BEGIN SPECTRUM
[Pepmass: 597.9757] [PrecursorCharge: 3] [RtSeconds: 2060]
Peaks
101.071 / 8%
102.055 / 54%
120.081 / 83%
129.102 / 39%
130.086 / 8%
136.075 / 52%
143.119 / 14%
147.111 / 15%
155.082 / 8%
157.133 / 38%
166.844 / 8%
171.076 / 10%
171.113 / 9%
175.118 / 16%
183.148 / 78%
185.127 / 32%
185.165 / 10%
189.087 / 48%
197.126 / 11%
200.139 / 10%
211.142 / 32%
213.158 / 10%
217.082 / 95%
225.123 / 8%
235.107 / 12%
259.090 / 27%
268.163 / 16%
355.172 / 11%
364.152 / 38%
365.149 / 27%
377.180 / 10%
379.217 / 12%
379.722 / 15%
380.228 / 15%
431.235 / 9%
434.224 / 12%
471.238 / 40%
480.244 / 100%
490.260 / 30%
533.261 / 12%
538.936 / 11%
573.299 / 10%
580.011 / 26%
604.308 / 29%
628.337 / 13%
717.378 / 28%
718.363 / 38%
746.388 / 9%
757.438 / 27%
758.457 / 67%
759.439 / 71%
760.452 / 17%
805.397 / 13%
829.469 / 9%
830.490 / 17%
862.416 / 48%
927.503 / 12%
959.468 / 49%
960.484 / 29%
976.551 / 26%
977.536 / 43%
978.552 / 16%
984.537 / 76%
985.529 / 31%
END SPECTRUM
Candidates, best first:
#1 IAAYALTEPGSGSDALGAK - 90%
Mods: none | Formula: C78H126N20O28 | Precursor mass error: +0.1 ppm | Bond coverage: 7 of 18 | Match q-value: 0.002 | Protein: Probable acyl-CoA dehydrogenase (fadE, O32176) | Protein positions: 145-163 | Species: Bacillus subtilis | Measured neutral mass: 1790.905 Da
Annotation: 102.055 -> immonium E, 129.102 -> y1-H2O+, 130.086 -> y1-NH3+, 136.075 -> immonium Y, 147.111 -> y1+, 157.133 -> a2+, 185.127 -> b2+, 377.180 -> AAYA internal, 471.238 -> y11-H2O++, 490.260 -> b5+, 718.363 -> y8+, 805.397 -> y9+, 862.416 -> y10+, 959.468 -> y11+

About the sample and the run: In terms of species, the sample is from Bacillus subtilis. Sample conditions: strain: NCIB3610. Digestion was done with trypsin. The mass spectrometer was Q Exactive.